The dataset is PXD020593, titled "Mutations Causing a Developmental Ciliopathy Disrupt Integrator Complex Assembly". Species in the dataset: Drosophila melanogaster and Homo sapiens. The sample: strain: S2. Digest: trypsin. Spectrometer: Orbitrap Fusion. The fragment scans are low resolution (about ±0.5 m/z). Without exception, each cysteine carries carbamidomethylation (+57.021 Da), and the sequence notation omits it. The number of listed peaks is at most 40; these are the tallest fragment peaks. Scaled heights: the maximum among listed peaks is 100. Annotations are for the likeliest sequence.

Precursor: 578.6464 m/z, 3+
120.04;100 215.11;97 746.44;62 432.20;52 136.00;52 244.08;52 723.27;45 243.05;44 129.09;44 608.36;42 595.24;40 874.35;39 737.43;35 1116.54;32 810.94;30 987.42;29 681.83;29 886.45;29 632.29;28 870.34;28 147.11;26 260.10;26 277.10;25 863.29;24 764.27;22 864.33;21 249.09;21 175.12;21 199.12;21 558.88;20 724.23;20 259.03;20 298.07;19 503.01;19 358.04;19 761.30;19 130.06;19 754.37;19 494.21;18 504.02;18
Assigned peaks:
ion	m/z
y1	147.11
y2	260.10
y5	632.29
y6	761.30
y7	874.35
y8	987.42
y8^2	494.21
y9	1116.54
y9^2	558.88
y10^2	608.36
y11^2	681.83
y12^2	746.44
y13^2	810.94
b2	243.05
y1-H2O	129.09
a2	215.11
y12-H2O^2 or b12^2	737.43
imm F	120.04
Candidate peptides:
  LEEFVEILEKDELK (prob. 99%)
Chemical formula: C79H128N16O27
Mass error: +2.2 ppm
Intensity explained: 54%
Backbone bonds with an ion: 11 of 13
Precursor neutral mass: 1732.917 Da
Order not shown by the fragments: K10-E12